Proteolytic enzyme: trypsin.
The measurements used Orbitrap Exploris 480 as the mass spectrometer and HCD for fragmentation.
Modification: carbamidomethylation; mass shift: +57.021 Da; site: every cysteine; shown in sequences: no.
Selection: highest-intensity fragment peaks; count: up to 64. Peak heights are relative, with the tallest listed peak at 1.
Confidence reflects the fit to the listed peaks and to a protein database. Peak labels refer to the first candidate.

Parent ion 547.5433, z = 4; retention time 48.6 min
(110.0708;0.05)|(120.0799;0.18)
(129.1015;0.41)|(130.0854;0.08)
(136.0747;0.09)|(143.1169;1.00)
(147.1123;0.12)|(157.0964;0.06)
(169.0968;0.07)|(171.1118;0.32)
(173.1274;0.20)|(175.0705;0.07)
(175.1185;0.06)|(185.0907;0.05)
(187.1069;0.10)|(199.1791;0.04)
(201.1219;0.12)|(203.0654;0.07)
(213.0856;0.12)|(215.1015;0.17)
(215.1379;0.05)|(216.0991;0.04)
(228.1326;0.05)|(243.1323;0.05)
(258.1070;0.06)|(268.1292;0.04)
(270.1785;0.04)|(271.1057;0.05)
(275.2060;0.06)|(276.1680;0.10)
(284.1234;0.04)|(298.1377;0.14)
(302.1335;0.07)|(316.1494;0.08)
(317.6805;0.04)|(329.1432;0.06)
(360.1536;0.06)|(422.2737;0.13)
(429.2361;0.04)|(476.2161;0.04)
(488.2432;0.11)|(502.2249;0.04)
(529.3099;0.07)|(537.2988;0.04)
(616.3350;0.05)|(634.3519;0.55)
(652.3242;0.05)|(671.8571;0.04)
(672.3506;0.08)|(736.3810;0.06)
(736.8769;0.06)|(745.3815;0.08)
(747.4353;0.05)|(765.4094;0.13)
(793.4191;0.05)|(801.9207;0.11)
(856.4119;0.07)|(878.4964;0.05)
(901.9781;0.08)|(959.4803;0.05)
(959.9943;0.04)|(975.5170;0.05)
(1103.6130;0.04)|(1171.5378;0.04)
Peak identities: y1 = 147.1123, y2 = 275.2060, y3 = 422.2737, y4 = 537.2988, y5 = 634.3519, y5++ = 317.6805, y6 = 747.4353, y8 = 975.5170, y9 = 1103.6130, y12++ = 745.3815, y13++ = 801.9207, y15++ = 901.9781, b2 = 171.1118, b3 = 270.1785, y1-H2O = 129.1015, y1-NH3 = 130.0854, y5-H2O = 616.3350, y11-H2O++ = 671.8571, y11-NH3++ = 672.3506, y12-H2O++ = 736.3810, y12-NH3++ = 736.8769, y13-NH3++ = 793.4191, a2 = 143.1169, internal-SL-CO = 173.1274, internal-DS-CO = 175.0705, internal-PD-CO = 185.0907, internal-VD-CO = 187.1069, internal-SL = 201.1219, internal-DS = 203.0654, internal-PD = 213.0856, internal-VD = 215.1015, internal-LE-CO = 215.1379, internal-NL = 228.1326, internal-LE = 243.1323, internal-EQ = 258.1070, internal-FK = 276.1680, internal-VDS-H2O = 284.1234, internal-DSL-H2O = 298.1377, internal-VDS = 302.1335, internal-DSL = 316.1494, internal-PDF = 360.1536, imm. F = 120.0799
First choice: GLVDSLLEQEKNNLPDFKK
Conf.: 99%
Mods: none
Elemental formula: C97H159N25O32
Calculated monoisotopic mass: 2186.1583 Da
Error: -6.5 ppm
Intensity explained: 81%
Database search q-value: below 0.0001
Observed mass: 2186.144 Da